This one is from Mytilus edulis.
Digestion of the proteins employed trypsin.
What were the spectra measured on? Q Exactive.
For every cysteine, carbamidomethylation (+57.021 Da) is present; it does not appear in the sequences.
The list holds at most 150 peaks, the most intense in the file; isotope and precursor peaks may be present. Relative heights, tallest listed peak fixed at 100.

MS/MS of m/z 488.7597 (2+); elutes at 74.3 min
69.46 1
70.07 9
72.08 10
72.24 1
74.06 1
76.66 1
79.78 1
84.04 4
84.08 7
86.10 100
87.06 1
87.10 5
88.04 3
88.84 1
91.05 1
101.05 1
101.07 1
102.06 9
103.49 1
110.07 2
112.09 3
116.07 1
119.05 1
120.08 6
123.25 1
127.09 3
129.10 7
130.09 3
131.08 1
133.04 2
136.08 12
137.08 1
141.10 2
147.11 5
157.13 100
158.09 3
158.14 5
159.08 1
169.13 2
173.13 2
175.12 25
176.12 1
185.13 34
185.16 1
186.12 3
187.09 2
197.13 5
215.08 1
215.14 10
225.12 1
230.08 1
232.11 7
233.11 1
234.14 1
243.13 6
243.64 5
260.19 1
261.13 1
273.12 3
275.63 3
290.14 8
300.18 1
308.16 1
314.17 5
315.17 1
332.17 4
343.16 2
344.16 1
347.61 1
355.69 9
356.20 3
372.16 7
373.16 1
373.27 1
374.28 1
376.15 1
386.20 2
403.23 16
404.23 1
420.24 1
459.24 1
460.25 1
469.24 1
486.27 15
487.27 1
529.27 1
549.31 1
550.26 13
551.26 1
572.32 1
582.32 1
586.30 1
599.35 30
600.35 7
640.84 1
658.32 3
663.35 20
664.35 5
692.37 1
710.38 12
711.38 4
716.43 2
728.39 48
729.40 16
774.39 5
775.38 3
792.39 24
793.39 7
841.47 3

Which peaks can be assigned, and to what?
84.04 (imm. E-H2O), 86.10 (imm. L/I), 87.10 (imm. L/I iso1), 88.04 (imm. D), 102.06 (imm. E), 112.09 (imm. R-NH3), 157.13 (a2), 158.09 (y1-NH3), 158.14 (a2 iso1), 175.12 (y1), 176.12 (y1 iso1), 185.13 (b2), 215.14 (internal LE-CO), 225.12 (internal LE-H2O), 243.13 (internal LE), 243.64 (y4-CH4SO 2+), 261.13 (internal LM(+15.99)), 273.12 (y2-NH3), 275.63 (y4 2+), 290.14 (y2), 300.18 (y5-CH4SO 2+), 314.17 (b3), 315.17 (b3 iso1), 332.17 (y5 2+), 376.15 (internal M(+15.99)LD), 386.20 (y3-NH3), 403.23 (y3), 404.23 (y3 iso1), 486.27 (y4-CH4SO), 487.27 (y4-CH4SO iso1), 550.26 (y4), 551.26 (y4 iso1), 599.35 (y5-CH4SO), 600.35 (y5-CH4SO iso1), 663.35 (y5), 664.35 (y5 iso1), 728.39 (y6-CH4SO), 729.40 (y6-CH4SO iso1), 792.39 (y6), 793.39 (y6 iso1), 841.47 (y7-CH4SO)

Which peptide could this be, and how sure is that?
ALELM(+15.99)LDR (prob. 0.99)

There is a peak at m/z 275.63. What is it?
mz=275.63; ion=y4 2+; description=the last 4 residues (MLDR), charge 2+

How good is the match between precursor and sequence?
Error in ppm: -1.1 (calculated m/z 488.7602).